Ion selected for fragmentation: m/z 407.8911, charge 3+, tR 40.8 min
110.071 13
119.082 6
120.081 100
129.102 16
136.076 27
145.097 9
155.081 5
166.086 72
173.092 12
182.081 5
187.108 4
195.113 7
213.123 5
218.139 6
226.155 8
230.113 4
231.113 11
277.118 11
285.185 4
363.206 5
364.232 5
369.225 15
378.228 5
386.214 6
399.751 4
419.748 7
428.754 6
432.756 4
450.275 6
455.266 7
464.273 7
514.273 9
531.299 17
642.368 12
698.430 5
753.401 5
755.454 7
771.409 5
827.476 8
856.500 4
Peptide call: TQRQKLTAEF (confidence 99%)
Molecular formula: C53H88N16O17; Calculated monoisotopic mass: 1220.6513 Da; Cleavages seen: 8 of 9; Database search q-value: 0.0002; Source protein: Ribosome-binding protein 1 (RRBP1, Q9P2E9); Stretches of unproven order: T1-Q2
Peak assignments: 120.081 is immonium F | 145.097 is int TA-CO | 155.081 is int TA-H2O | 166.086 is y1 | 173.092 is int TA | 230.113 is b2 | 277.118 is y2-H2O | 369.225 is b6-H2O(2+) | 378.228 is b6(2+) | 386.214 is b3 | 419.748 is b7-H2O(2+) | 428.754 is b7(2+) | 455.266 is b8-H2O(2+) | 464.273 is b8(2+) | 514.273 is b4 | 642.368 is b5 | 755.454 is b6 | 856.500 is b7

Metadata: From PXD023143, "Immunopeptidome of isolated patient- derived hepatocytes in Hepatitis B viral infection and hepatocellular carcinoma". Material from Homo sapiens was analysed. The sample: extract: HLA-I bound peptides (immunoprecipitation). Note that the peptides were measured with no protease digestion. Tandem mass spectra were obtained on Orbitrap Fusion Lumos by means of HCD fragmentation.